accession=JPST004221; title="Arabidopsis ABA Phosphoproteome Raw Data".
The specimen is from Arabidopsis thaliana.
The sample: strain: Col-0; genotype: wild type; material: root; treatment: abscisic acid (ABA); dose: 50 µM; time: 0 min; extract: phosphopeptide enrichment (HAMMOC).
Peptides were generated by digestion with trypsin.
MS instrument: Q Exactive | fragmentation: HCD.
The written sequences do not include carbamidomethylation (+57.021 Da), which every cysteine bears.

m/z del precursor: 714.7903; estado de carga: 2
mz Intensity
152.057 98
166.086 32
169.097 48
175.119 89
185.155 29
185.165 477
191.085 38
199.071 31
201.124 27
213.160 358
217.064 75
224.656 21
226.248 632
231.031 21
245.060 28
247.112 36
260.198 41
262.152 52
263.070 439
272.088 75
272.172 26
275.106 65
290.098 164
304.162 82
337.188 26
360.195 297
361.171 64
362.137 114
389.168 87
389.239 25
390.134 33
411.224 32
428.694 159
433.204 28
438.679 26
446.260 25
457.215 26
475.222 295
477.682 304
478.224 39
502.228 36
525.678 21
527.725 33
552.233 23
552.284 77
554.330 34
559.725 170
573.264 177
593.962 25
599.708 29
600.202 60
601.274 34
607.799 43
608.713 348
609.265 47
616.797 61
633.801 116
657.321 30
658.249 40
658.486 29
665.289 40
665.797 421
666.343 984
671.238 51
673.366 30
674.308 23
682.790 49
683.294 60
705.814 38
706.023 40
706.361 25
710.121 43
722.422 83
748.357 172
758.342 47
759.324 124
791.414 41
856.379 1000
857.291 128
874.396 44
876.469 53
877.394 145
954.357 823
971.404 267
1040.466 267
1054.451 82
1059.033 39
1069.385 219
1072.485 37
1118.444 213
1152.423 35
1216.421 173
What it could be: {"LVM[+15.9949]DPGEAS[+79.9663]EER": "99%"}
Modifications: oxidation on M3 and phosphorylation on S9
Elemental formula: C54H90N15O26PS
Theoretical neutral mass: 1427.5640 Da
Error: +1.4 ppm
Intensity explained: 60%
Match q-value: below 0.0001
Measured neutral mass: 1427.566 Da
Assignments: 175.12 y1, 185.17 a2, 213.16 b2, 247.11 int(VM[+15.9949]), 263.07 int(M[+15.9949]D), 304.16 y2, 360.20 b3, 362.14 int(VM[+15.9949]D), 411.22 b4-CH4SO, 428.69 y8-H3PO4++, 433.20 y3, 457.22 b4-H2O, 475.22 b4, 477.68 y8++, 502.23 y4-H3PO4, 559.73 y10-H3PO4++, 573.26 y5-H3PO4, 599.71 y10-H2O++, 600.20 y4, 608.71 y10++, 609.27 y11-H3PO4++, 658.25 y11++, 665.80 precursor-H3PO4++, 671.24 y5, 682.79 precursor-CH4SO++, 683.29 precursor-CH4SO++ M+1, 758.34 b7, 759.32 y7-H3PO4, 856.38 y8-H3PO4, 954.36 y8, 971.40 y9-H3PO4, 1069.39 y9, 1118.44 y10-H3PO4, 1152.42 y10-CH4SO, 1216.42 y10